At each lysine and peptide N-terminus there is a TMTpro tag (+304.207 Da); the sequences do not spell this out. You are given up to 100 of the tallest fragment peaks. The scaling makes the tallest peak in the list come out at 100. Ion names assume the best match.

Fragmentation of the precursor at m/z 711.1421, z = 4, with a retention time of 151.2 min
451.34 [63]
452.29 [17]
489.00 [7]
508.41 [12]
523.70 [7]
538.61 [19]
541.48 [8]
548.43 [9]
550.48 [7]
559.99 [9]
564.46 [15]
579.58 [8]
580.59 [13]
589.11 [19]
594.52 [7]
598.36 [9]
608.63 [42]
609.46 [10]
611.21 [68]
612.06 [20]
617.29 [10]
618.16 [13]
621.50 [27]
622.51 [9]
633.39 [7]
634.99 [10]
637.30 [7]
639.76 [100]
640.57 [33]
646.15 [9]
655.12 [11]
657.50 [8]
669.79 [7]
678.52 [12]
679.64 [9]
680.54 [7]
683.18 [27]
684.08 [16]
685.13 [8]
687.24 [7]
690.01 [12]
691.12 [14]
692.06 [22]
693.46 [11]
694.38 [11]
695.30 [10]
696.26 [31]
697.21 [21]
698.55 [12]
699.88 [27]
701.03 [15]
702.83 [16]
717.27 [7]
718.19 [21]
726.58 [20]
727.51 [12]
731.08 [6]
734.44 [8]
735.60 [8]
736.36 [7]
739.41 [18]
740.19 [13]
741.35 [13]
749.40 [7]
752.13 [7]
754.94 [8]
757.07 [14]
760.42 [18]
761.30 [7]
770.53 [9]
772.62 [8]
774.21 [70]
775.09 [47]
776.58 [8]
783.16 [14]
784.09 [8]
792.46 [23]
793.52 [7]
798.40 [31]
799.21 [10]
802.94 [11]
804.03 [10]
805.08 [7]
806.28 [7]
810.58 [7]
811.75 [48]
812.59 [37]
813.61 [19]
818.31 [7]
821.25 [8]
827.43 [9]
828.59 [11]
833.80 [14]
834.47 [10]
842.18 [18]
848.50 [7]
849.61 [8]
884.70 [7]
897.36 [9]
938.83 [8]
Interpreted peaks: 451.34 is y1 +K; 564.46 is y2 +L; 621.50 is y3 +G; 734.44 is y4 +L; 696.26 is y10^2; 739.41 is y11^2 +S; 726.58 is b10^2; 783.16 is b11^2 +I; 811.75 is b12^2 +G; 452.29 is y1 isotope; 622.51 is y3 isotope
Possible sequences:
- NWIEEVTGMSIGPNFQLGLK | almost certain
Modified residues: only the fixed ones; Formula: C117[13C]14H207N27[15N]4O36S; Calculated monoisotopic mass: 2840.5392 Da; Precursor error: +0.0 ppm; Bonds covered: 8 of 19; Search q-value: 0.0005; Protein's organism: Homo sapiens; Observed mass: 2840.539 Da

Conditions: The sample comes from Homo sapiens. Sample details: strain: HEK293T; material: cultured cells; extract: AHA-labelled newly synthesized proteins, streptavidin enrichment. The peptides result from digestion with trypsin. Spectra were acquired by CID fragmentation; the instrument was Orbitrap Fusion Lumos. Fragments were measured at unit resolution, so match them within 0.5 m/z.